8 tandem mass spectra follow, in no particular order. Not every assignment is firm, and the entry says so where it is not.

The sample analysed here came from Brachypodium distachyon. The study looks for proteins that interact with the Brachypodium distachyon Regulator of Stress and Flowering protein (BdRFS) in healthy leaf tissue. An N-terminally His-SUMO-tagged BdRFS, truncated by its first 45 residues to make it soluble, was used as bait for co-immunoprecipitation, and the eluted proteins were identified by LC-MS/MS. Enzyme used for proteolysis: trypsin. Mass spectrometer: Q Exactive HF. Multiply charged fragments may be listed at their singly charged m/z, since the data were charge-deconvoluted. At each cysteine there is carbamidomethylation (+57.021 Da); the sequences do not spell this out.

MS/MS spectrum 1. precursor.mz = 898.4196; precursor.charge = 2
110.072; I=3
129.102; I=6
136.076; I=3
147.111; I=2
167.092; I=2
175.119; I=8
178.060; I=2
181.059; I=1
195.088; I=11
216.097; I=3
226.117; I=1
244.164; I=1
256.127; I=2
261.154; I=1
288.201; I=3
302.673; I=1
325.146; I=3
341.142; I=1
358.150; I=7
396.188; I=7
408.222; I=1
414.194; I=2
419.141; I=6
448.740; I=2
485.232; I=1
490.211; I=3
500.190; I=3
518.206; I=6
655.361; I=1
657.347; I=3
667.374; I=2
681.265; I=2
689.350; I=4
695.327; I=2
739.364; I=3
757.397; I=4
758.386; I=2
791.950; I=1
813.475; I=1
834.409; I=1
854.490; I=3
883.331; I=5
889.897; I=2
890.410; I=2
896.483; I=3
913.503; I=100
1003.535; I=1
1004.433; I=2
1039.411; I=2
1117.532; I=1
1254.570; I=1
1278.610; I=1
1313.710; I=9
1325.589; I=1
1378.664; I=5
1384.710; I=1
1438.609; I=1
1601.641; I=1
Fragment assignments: 175.119 (y1), 913.503 (y8), 689.350 (y12++), 419.141 (b4), 518.206 (b5), 883.331 (b8), 896.483 (y8-NH3), 448.740 (y8-NH3++), 490.211 (a5), 889.897 (precursor-NH3++), 136.076 (Imm-Y)
Best candidate: SSEDVYSDPGSPMLRR (confidence 80%); else none of these (confidence 20%)

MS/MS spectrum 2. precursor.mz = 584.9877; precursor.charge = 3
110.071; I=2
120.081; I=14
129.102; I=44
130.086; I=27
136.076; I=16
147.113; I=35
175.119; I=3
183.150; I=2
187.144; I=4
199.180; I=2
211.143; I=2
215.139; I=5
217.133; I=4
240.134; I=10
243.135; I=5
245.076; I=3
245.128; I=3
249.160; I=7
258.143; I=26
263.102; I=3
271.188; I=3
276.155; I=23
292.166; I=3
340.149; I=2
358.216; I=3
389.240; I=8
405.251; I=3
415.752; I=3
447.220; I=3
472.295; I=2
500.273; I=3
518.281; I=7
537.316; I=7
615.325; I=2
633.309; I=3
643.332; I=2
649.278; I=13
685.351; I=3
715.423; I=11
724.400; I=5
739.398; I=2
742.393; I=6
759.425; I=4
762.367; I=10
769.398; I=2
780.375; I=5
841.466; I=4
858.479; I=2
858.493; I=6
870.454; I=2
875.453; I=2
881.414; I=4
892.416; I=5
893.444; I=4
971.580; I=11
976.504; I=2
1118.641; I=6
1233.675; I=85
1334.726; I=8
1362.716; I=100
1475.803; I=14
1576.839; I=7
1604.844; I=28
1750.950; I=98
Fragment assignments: 147.113 (y1), 447.220 (y4), 649.278 (y6), 762.367 (y7), 875.453 (y8), 976.504 (y9), 292.166 (b2), 389.240 (b6++), 129.102 (y1-H2O), 130.086 (y1-NH3), 1475.803 (b13-NH3), 120.081 (Imm-F), 136.076 (Imm-Y)
Best candidate: KYKLPFTLLSDEGNK (confidence 90%)

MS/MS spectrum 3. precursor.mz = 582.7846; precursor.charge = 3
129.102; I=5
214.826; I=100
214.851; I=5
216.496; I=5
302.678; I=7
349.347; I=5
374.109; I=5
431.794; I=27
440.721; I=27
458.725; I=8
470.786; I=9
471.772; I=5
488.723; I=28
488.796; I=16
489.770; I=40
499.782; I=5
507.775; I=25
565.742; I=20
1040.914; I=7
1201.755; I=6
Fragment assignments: nothing assigned
Best candidate: not identified

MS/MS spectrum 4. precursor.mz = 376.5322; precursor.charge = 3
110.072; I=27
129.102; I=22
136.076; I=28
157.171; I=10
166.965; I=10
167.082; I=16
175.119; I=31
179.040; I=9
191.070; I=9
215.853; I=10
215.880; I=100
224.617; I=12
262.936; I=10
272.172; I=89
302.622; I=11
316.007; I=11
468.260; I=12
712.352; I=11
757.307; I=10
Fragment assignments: nothing assigned
Best candidate: unknown

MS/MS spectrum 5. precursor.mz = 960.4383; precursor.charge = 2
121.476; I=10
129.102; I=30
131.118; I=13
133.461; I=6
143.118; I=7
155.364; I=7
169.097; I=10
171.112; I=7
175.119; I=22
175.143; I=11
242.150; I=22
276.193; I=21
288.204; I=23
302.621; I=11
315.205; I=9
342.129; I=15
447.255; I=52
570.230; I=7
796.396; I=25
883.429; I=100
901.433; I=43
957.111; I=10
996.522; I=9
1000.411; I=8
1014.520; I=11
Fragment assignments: nothing assigned
Best candidate: no reliable match

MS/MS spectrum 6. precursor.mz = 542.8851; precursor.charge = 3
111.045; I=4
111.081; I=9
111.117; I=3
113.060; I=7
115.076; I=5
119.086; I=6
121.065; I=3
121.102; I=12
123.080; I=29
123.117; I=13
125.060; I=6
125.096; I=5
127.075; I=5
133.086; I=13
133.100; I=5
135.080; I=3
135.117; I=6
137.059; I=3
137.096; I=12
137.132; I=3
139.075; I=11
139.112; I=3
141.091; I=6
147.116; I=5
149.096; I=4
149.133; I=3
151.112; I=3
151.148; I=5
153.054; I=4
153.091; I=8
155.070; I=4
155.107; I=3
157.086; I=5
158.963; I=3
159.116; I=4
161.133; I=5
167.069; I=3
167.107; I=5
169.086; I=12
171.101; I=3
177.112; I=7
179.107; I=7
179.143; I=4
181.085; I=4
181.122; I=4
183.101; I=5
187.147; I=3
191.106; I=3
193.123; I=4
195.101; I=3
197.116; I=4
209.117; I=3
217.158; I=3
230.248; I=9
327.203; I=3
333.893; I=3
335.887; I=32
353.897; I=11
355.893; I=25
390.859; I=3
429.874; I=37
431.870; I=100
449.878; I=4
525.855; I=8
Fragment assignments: nothing assigned
Best candidate: unknown

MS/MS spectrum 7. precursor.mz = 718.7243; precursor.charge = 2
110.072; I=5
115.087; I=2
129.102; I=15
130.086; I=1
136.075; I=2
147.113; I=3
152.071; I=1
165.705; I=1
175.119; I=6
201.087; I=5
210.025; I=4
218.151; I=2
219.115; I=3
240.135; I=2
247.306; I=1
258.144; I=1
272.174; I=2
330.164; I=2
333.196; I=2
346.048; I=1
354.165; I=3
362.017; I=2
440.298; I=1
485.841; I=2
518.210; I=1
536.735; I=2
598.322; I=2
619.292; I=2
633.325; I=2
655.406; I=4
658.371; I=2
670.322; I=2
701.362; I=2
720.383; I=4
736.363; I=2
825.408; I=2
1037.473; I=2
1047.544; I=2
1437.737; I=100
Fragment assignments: nothing assigned
Best candidate: no reliable match

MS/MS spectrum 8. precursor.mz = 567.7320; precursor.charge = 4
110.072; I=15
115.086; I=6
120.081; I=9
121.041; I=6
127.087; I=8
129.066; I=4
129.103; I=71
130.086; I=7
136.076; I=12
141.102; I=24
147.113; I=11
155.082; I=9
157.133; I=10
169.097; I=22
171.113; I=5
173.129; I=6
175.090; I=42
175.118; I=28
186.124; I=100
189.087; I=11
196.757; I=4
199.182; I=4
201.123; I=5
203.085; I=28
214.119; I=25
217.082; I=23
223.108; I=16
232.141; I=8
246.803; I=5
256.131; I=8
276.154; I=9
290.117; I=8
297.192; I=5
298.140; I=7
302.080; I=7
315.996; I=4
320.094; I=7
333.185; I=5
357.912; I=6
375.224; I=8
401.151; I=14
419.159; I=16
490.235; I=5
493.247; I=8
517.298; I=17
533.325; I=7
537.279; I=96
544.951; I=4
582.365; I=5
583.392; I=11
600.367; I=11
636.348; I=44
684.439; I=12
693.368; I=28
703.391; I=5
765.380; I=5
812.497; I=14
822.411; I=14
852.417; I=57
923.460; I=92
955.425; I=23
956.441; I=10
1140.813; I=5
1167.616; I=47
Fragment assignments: nothing assigned
Best candidate: none found